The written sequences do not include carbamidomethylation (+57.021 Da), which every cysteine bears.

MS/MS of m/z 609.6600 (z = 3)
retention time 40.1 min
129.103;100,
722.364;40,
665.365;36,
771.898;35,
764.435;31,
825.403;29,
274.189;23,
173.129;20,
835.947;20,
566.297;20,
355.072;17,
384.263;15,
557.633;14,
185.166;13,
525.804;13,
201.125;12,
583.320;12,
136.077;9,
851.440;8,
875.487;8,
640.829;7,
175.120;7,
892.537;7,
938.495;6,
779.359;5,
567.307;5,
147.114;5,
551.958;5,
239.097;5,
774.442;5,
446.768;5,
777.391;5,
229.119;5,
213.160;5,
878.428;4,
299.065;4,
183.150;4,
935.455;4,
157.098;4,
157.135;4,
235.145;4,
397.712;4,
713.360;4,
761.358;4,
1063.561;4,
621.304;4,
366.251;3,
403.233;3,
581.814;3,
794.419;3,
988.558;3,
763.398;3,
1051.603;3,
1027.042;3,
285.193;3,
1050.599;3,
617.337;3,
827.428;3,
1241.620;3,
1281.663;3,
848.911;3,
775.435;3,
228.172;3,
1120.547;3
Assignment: GVKVYDDGTKVVYEVR - high, 99%
Elemental formula: C82H131N21O26
Calculated mass: 1825.9574 Da
Intensity explained: 68%
Backbone bonds with an ion: 13 of 15
Observed mass: 1825.958 Da
Order not shown by the fragments: G1-V2, G8-T9
Peak assignments: 129.103 (a2); 722.364 (y12^2); 665.365 (y5); 771.898 (y13^2); 764.435 (y6); 274.189 (y2); 835.947 (y14^2); 566.297 (y4); 384.263 (b4); 557.633 (y14^3); 525.804 (y9^2); 201.125 (int EV-28); 583.320 (y10^2); 136.077 (imm Y); 640.829 (y11^2); 175.120 (y1); 892.537 (y7); 446.768 (y7^2); 229.119 (int EV); 935.455 (b9); 157.098 (b2); 713.360 (y12-18^2); 366.251 (b4-18); 403.233 (y3); 581.814 (b11^2); 1051.603 (y9 isotope); 285.193 (b3); 1050.599 (y9); 827.428 (y14-17^2); 228.172 (int VK)

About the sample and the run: The origin of the sample is Homo sapiens. The fragmentation method was HCD.